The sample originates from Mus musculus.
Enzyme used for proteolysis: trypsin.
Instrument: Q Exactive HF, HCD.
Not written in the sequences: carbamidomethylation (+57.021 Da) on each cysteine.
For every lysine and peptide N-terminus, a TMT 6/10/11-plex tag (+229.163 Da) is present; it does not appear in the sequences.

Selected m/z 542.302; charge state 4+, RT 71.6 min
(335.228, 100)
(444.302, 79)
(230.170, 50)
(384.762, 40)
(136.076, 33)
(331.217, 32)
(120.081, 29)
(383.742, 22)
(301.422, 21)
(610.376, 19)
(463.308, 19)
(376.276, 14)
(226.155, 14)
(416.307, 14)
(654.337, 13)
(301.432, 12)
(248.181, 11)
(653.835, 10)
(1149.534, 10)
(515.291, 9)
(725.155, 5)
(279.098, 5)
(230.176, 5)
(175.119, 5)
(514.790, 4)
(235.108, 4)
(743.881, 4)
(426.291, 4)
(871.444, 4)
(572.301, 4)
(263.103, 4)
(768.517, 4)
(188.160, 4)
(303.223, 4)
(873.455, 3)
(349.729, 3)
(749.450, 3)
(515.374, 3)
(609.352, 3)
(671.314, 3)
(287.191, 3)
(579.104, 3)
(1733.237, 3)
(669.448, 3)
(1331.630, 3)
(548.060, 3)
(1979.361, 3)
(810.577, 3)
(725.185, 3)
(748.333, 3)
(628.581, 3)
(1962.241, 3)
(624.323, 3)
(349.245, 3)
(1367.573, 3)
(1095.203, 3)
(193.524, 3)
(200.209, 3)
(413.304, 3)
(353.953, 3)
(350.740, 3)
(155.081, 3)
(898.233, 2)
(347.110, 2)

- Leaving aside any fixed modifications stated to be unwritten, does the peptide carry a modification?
  Yes, as follows: oxidation on M4.

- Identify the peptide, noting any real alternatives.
  TLVM[Oxidation]AVYDFDRFSK (0.90)

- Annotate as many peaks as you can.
  y1 at 376.276, y2 at 463.308, y3 at 610.376, y4^2+ at 383.742, y6^2+ at 514.790, y7^2+ at 572.301, y8^2+ at 653.835, b1 at 331.217, b2 at 444.302, y4-NH3 at 749.450, b2-H2O at 426.291, a1 at 303.223, a2 at 416.307, a3 at 515.374, FS internal at 235.108, DF internal at 263.103, YD internal at 279.098, immonium F at 120.081, immonium Y at 136.076, cleaved tag at 230.170, y8^2+ isotope at 654.337

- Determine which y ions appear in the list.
  y1, y2, y3, y4, y6, y7 and y8.

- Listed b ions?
  b1 and b2.

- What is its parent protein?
  Synaptotagmin-1 (Syt1, P46096), residues 223 to 236.

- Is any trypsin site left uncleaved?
  The enzyme failed to cut after R11, giving a count of 1.